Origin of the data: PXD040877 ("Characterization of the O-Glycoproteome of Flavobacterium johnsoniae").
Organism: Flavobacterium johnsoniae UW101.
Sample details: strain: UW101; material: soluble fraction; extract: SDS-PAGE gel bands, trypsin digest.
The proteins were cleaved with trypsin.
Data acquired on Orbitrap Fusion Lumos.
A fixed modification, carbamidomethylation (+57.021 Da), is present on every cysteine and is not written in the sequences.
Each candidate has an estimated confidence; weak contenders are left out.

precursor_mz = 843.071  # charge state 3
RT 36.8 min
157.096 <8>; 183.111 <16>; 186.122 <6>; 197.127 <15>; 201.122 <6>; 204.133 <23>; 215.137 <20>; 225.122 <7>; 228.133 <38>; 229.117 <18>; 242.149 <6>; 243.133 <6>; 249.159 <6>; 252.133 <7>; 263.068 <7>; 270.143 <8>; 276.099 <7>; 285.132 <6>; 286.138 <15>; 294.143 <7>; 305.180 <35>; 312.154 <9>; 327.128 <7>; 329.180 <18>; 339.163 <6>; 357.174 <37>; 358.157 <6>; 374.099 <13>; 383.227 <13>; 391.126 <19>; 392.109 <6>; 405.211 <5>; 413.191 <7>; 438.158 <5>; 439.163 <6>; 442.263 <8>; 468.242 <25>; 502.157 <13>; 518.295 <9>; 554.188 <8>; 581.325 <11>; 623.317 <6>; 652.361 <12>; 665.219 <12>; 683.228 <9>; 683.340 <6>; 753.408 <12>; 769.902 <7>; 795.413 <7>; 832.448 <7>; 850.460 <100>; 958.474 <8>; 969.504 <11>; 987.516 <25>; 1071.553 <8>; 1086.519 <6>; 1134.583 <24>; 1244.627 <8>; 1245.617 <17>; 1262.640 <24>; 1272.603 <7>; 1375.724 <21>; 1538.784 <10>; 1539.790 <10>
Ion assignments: 157.096 (int GV), 186.122 (y(2)-18), 201.122 (int VE-28), 204.133 (y(2)), 215.137 (int EI-28), 225.122 (int EI-18), 228.133 (b(3)), 229.117 (int VE), 242.149 (int IQ), 243.133 (int EI), 252.133 (int PTA-18), 263.068 (int DM[Oxidation]), 270.143 (int PTA), 276.099 (int M[Oxidation]Q), 285.132 (int FH), 286.138 (int GVE), 305.180 (y(3)), 329.180 (a(4)), 339.163 (b(4)-18), 357.174 (b(4)), 358.157 (int IED), 374.099 (int EDM[Oxidation]-18), 383.227 (int PTAL), 391.126 (int DM[Oxidation]Q), 392.109 (int EDM[Oxidation]), 405.211 (int QYI), 413.191 (int QFH), 439.163 (int M[Oxidation]QY), 468.242 (y(4)), 554.188 (int DM[Oxidation]QY), 581.325 (y(5)), 623.317 (y(11)-17^2), 652.361 (y(6)), 753.408 (y(7)), 769.902 (y(13)^2), 832.448 (y(8)-18), 850.460 (y(8)), 969.504 (y(9)-18), 987.516 (y(9)), 1134.583 (y(10)), 1244.627 (y(11)-18), 1245.617 (y(11)-17), 1262.640 (y(11)), 1375.724 (y(12)), 1538.784 (y(13)), 1539.790 (y(13) M+1)
Best match: AGVEIEDM[Oxidation]QYIQFHPTALYTGK, probability 99%
Mods: oxidation on M8
Molecular formula: C114H171N27O36S
Calculated mass: 2526.2101 Da
Explained intensity: 81%
Bonds covered: 14 of 21
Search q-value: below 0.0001
Protein match: L-aspartate oxidase (Fjoh_4056, A5FCK2)
Residues: 223-244